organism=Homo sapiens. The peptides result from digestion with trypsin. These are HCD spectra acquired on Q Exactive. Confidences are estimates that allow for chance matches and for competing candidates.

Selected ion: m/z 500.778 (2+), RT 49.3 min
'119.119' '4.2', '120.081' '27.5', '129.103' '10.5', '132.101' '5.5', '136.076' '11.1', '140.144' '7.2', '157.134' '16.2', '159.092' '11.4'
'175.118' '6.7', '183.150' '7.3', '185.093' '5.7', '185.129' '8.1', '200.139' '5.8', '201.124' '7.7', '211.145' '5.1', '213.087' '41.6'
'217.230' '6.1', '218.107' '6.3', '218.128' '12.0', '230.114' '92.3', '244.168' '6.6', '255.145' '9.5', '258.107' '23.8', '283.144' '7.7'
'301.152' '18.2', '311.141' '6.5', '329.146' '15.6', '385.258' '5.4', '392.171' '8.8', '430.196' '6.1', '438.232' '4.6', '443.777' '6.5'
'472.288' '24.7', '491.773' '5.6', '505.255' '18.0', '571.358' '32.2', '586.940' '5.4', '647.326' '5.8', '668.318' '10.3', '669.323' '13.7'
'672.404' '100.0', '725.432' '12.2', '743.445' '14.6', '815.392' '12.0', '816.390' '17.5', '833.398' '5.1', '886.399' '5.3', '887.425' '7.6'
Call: (+57.02)-AEATVIPSR
ID confidence: weak, 60%
Other possibilities: AE(+57.02)ATVIPSR, very weak, 15%
Neutral mass: 999.541 Da
Assigned peaks (top candidate):
'119.119' '4.2' ?, '120.081' '27.5' ?, '129.103' '10.5' ?, '132.101' '5.5' ?, '136.076' '11.1' ?, '140.144' '7.2' ?, '157.134' '16.2' ?, '159.092' '11.4' ?
'175.118' '6.7' y1, '183.150' '7.3' internal IP-CO, '185.093' '5.7' internal PS, '185.129' '8.1' ?, '200.139' '5.8' ?, '201.124' '7.7' internal TV, '211.145' '5.1' internal IP, '213.087' '41.6' ?
'217.230' '6.1' ?, '218.107' '6.3' ?, '218.128' '12.0' ?, '230.114' '92.3' a2, '244.168' '6.6' ?, '255.145' '9.5' ?, '258.107' '23.8' b2, '283.144' '7.7' ?
'301.152' '18.2' a3, '311.141' '6.5' b3-H2O, '329.146' '15.6' b3, '385.258' '5.4' ?, '392.171' '8.8' ?, '430.196' '6.1' b4, '438.232' '4.6' ?, '443.777' '6.5' ?
'472.288' '24.7' y4, '491.773' '5.6' parent-H2O²⁺, '505.255' '18.0' ?, '571.358' '32.2' y5, '586.940' '5.4' ?, '647.326' '5.8' ?, '668.318' '10.3' ?, '669.323' '13.7' ?
'672.404' '100.0' y6, '725.432' '12.2' y7-H2O, '743.445' '14.6' y7, '815.392' '12.0' ?, '816.390' '17.5' ?, '833.398' '5.1' ?, '886.399' '5.3' ?, '887.425' '7.6' ?